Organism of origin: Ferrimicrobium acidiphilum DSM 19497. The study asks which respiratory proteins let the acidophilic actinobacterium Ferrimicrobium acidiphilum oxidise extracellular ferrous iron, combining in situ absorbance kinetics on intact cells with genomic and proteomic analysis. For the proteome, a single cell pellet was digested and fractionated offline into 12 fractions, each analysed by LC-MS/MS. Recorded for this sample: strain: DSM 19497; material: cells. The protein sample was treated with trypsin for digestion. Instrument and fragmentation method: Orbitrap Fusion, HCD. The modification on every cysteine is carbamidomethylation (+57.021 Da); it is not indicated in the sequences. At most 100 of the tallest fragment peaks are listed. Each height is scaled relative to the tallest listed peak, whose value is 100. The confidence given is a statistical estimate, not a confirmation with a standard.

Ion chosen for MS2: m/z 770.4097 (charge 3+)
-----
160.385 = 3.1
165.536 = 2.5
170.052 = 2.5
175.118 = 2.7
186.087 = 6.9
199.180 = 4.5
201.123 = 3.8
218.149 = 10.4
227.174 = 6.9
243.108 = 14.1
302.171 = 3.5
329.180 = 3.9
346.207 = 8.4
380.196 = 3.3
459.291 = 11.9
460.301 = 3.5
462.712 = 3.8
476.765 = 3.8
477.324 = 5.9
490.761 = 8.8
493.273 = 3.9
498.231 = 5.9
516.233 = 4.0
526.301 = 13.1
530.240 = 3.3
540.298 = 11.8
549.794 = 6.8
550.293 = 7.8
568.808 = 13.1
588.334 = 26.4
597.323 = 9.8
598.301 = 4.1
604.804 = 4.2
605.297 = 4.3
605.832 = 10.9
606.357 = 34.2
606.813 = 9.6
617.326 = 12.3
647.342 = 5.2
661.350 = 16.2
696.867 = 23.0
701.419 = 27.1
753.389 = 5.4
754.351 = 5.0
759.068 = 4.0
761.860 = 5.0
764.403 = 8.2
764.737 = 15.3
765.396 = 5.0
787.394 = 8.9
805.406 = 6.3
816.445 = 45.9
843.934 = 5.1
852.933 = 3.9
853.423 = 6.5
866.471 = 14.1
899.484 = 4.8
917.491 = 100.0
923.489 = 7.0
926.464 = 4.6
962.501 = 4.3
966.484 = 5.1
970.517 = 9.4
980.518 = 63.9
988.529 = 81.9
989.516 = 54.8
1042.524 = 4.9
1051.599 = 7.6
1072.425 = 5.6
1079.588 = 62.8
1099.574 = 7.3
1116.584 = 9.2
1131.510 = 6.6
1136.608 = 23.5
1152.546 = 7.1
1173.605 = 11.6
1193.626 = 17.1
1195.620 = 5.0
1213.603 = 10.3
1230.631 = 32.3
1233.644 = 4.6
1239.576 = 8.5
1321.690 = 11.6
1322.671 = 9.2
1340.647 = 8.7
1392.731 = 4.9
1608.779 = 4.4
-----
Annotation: 218.149 -> y2 +AK; 346.207 -> y3 +Q; 459.291 -> y4 +L; 588.334 -> y5 +E; 701.419 -> y6 +I; 816.445 -> y7 +D; 917.491 -> y8 +T; 988.529 -> y9 +A; 1116.584 -> y10 +Q; 1173.605 -> y11 +G; 1230.631 -> y12 +G; 227.174 -> b2 +IL; 477.324 -> b4 +LH; 606.357 -> b5 +Q(deam); 866.471 -> b7 +PY; 923.489 -> b8 +G; 980.518 -> b9 +G; 490.761 -> b9²⁺; 1079.588 -> b10 +V; 540.298 -> b10²⁺; 1136.608 -> b11 +G; 568.808 -> b11²⁺; 1193.626 -> b12 +G; 597.323 -> b12²⁺; 1321.690 -> b13 +Q; 661.350 -> b13²⁺; 1392.731 -> b14 +A; 696.867 -> b14²⁺; 1608.779 -> b16 +TD; 201.123 -> y2-NH3; 329.180 -> y3-NH3; 899.484 -> y8-H2O; 970.517 -> y9-H2O; 1099.574 -> y10-NH3; 549.794 -> y10-H2O²⁺; 550.293 -> y10-NH3²⁺; 1213.603 -> y12-NH3; 606.813 -> y12-H2O²⁺; 962.501 -> b9-H2O; 852.933 -> b17-NH3²⁺; 199.180 -> a2; 764.403 -> precursor-H2O³⁺; 764.737 -> precursor-NH3³⁺; 186.087 -> internal GQ; 243.108 -> internal GGQ; 493.273 -> internal LLHQ(deam)
Peptide: ILLHQ(deam)PYGGVGGQATDIELQAK, probability 0.98
Precursor error: +0.4 ppm
Backbone bonds with an ion: 17 of 21
Source protein: ATP-dependent Clp protease proteolytic subunit (clpP, A0A0D8FXX7)
Taxon: Ferrimicrobium acidiphilum
Neutral mass: 2308.207 Da